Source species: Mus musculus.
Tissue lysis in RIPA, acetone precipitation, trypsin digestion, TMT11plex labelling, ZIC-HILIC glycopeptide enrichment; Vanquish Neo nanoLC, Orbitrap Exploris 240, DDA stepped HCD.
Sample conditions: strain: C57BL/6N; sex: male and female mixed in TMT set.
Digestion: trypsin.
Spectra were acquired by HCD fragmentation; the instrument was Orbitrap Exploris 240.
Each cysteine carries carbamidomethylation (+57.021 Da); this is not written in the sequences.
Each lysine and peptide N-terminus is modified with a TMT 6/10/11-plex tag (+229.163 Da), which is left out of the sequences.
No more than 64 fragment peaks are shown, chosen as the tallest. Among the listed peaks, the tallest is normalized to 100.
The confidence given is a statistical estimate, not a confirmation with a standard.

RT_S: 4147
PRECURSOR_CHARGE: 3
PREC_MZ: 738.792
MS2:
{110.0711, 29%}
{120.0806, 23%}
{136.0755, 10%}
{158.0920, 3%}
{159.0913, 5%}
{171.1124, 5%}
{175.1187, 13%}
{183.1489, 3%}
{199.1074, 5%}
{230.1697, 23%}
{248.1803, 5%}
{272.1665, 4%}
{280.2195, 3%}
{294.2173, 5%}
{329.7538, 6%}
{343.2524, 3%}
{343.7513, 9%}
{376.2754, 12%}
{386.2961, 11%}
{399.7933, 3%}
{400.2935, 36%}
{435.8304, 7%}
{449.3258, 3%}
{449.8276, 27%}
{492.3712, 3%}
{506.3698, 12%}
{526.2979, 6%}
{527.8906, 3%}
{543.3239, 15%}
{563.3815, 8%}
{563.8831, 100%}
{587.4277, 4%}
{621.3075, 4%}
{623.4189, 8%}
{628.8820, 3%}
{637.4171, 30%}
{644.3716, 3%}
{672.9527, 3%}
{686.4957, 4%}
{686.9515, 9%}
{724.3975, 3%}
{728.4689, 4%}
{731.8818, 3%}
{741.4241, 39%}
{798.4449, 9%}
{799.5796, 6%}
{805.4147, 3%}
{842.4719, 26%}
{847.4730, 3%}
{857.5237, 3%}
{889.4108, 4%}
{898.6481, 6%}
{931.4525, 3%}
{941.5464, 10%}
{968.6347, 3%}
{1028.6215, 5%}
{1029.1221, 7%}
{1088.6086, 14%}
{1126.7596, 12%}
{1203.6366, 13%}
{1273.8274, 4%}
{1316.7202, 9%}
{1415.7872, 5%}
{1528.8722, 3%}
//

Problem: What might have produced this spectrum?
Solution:
- KVLVLDFVTPTPLGTR (0.99)

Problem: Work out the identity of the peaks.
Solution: imm. F = 120.08, y1-NH3 = 158.09, internal-LG = 171.11, y1 = 175.12, internal-TP = 199.11, tag ion = 230.17, y5 2+ = 272.17, b1 2+ = 294.22, b2 2+ = 343.75, b3 2+ = 400.29, b4 2+ = 449.83, b5 2+ = 506.37, y5-NH3 = 526.30, y5 = 543.32, b6 2+ = 563.88, b1 = 587.43, b7 2+ = 637.42, y6 = 644.37, b2 = 686.50, b8 2+ = 686.95, y7-NH3 = 724.40, b9-H2O 2+ = 728.47, y7 = 741.42, b3 = 799.58, y8 = 842.47, b4 = 898.65, y9 = 941.55, y10 = 1088.61, b6 = 1126.76, y11 = 1203.64, b7 = 1273.83, y12 = 1316.72, y13 = 1415.79, y14 = 1528.87